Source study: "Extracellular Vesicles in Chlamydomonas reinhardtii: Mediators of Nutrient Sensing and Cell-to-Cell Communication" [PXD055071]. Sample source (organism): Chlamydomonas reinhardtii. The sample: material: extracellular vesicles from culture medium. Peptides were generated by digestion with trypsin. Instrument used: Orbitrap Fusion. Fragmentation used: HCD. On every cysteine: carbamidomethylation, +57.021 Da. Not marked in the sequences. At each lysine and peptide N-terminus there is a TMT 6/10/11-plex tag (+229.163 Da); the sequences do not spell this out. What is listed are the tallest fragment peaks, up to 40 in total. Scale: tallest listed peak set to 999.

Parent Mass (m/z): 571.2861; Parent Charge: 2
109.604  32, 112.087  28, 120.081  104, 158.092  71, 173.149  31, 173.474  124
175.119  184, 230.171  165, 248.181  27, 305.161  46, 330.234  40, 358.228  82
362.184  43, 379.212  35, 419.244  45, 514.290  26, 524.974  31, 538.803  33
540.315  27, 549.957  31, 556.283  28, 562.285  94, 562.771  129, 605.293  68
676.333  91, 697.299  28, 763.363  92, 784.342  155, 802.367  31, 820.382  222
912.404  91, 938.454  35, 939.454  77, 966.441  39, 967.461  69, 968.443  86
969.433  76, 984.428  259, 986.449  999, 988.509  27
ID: QSCASGFR
Reliability: very strong, 99%
PTMs: only the fixed ones; Formula: C44[13C]4H77N14[15N]O15S; Share of listed intensity explained: 48%; Backbone bonds with an ion: 7 of 7; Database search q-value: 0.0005; Order not shown by the fragments: none
Peak labels:
mz,ion
112.087,imm. R-NH3
120.081,imm. F
158.092,y1-NH3
175.119,y1
230.171,cleaved tag
305.161,y2-NH3
330.234,a1
358.228,b1
362.184,y3-NH3
379.212,y3
562.285,parent-H2O(2+)
562.771,parent-NH3(2+)
605.293,b3
676.333,b4
697.299,y6
763.363,b5
784.342,y7
802.367,b6-H2O
820.382,b6
939.454,a7
967.461,b7